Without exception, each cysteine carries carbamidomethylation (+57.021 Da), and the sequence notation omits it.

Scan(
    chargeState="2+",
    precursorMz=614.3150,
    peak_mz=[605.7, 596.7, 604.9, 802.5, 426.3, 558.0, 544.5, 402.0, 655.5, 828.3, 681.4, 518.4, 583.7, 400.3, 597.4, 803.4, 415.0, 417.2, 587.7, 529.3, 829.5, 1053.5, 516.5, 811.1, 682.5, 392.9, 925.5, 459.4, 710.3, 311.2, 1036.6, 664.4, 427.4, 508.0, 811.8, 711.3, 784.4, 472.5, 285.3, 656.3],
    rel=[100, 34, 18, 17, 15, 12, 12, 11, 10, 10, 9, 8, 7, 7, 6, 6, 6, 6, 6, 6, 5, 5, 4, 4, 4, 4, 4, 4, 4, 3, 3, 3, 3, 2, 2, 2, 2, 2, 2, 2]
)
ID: [Delta:H(2)C(2)]-LGNDFHTNKR (prob. 85%) or something unlisted (prob. 15%)
PTMs: an acetaldehyde adduct on the N-terminus
Monoisotopic mass: 1226.6156 Da
Backbone bonds with an ion: 8 of 9
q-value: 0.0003
Protein match: Small ribosomal subunit protein eS17 (RPS17, P08708)
Protein positions: 24-33
Precursor neutral mass: 1226.615 Da
Residues whose order the peaks leave open: L1-G2
Labelled peaks: y2-18 (285.3), b3 (311.2), y3-17 (400.3), y6^2 (402.0), y3 (417.2), b4 (426.3), b4+i (427.4), y7^2 (459.4), y8^2 (516.5), y4 (518.4), parent-18^2 (605.7), y5 (655.5), b6 (710.3), y6-18 (784.4), y6 (802.5), y6+i (803.4), b8 (925.5), b9-17 (1036.6), b9 (1053.5)

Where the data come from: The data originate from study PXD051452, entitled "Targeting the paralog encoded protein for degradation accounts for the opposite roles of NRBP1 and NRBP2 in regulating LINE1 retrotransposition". Organism: Homo sapiens. The sample: strain: MCF-7; material: cells; extract: immunoprecipitate, in-gel trypsin digest. Protease used: trypsin. Fragment tolerance: 0.5 m/z.